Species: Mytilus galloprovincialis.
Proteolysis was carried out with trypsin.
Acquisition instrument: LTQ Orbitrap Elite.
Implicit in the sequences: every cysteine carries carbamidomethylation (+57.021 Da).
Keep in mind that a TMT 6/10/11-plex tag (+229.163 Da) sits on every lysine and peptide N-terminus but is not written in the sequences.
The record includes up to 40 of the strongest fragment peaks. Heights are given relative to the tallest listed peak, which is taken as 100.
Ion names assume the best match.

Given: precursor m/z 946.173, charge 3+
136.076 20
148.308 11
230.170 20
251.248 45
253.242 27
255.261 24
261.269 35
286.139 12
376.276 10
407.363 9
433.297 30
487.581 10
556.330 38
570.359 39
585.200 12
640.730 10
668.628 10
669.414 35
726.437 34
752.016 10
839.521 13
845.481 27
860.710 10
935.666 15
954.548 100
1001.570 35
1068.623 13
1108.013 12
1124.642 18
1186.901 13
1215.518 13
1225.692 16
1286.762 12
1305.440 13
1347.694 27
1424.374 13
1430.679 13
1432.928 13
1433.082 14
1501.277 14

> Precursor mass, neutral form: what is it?
In daltons, 2835.497, from (m/z − 1.00728) × 3.

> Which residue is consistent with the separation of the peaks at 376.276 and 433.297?
Between the peaks lies a gap of 57.021, matching glycine (G), for which the residue mass is 57.021.

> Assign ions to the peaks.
{"y1 +K": 376.28, "y2 +G": 433.30, "y3 +H": 570.36, "y5 +FQ": 845.48, "y7 +GV": 1001.57, "y10 +SCV": 1347.69, "b4": 556.33, "b5 +I": 669.41, "b6 +G": 726.44, "b7 +I": 839.52, "b8 +D": 954.55, "b10 +LG": 1124.64, "b11 +T": 1225.69, "int. GID": 286.14, "immonium Y": 136.08, "tag ion": 230.17}

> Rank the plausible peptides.
TGPAIGIDLGTTYSCVGVFQHGK
Match confidence: almost certain

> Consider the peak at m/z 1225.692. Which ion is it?
The annotation at m/z 1225.692 is b11, which stands for the first 11 residues (TGPAIGIDLGT), charge 1+.

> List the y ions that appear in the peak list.
y1, y2, y3, y5, y7 and y10.

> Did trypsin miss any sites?
None were missed.